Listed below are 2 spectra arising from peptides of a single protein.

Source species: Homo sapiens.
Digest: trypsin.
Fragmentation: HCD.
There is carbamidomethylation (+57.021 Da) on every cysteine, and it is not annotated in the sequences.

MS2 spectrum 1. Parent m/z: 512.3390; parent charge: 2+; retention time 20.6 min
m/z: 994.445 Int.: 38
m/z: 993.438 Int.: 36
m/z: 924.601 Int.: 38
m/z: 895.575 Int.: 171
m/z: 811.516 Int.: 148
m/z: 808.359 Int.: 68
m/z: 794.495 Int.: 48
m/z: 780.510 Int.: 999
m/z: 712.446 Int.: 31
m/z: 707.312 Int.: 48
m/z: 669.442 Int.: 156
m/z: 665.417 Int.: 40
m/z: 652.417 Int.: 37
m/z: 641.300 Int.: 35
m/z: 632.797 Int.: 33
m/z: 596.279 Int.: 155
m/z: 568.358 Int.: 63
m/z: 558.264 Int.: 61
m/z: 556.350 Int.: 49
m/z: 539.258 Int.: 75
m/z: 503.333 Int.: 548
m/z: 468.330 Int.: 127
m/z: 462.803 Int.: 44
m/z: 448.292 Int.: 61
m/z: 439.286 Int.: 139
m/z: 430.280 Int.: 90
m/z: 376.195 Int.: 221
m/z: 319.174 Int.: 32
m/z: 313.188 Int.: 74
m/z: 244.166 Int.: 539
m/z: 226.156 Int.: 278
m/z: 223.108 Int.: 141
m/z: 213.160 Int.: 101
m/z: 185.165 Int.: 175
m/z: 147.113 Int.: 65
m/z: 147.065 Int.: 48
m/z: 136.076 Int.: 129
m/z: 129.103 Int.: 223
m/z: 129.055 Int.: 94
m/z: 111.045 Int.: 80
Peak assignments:
* 147.113 = y1
* 244.166 = y2
* 556.350 = y5
* 712.446 = y6
* 811.516 = y7
* 924.601 = y8
* 462.803 = y8^2
* 213.160 = b2
* 468.330 = b4
* 652.417 = b6
* 780.510 = b7
* 439.286 = b8^2
* 129.103 = y1-18
* 794.495 = y7-17
* 226.156 = b4-17^2
* 430.280 = b8-18^2
* 185.165 = a2
* 503.333 = precursor-18^2
* 313.188 = PSK internal
Matches:
1. VLVRPSKPK, probability 99%

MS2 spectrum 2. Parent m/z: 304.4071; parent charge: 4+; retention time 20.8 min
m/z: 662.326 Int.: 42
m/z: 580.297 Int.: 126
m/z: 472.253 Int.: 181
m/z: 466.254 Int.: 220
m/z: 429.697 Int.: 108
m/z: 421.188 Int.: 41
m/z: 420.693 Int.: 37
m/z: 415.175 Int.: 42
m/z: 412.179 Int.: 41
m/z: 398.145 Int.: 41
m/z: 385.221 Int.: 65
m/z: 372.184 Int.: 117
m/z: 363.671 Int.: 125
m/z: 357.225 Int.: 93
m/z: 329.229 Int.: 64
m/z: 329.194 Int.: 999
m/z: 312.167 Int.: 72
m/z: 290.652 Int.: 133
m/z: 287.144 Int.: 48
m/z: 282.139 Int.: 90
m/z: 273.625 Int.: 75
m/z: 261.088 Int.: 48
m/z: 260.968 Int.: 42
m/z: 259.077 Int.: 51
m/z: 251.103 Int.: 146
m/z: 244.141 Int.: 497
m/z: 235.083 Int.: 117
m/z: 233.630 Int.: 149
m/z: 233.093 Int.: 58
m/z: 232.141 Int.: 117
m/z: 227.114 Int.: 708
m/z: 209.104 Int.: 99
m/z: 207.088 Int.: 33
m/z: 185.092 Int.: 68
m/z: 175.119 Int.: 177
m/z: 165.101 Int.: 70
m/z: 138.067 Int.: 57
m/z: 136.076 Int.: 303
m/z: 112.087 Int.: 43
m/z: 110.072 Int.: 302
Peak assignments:
* 175.119 = y1
* 232.141 = y2
* 329.194 = y3
* 165.101 = y3^2
* 466.254 = y4
* 233.630 = y4^2
* 580.297 = y5
* 290.652 = y5^2
* 372.184 = y6^2
* 429.697 = y7^2
* 244.141 = b2
* 357.225 = b3
* 472.253 = b4
* 312.167 = y3-17
* 282.139 = y5-17^2
* 363.671 = y6-17^2
* 420.693 = y7-18^2
* 421.188 = y7-17^2
* 227.114 = b2-17
* 329.229 = a3
* 385.221 = RID internal
* 415.175 = YNH internal
* 110.072 = immonium H
* 112.087 = immonium R-17
* 136.076 = immonium Y
Matches:
1. SRIDYNHPGR, probability 99%

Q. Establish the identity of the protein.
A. CXADR-like membrane protein (CLMP, Q9H6B4).

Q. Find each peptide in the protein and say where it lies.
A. VLVRPSKPK (128-136), SRIDYNHPGR (183-192).

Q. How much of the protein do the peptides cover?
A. Of 373 residues, they cover 19 (5%).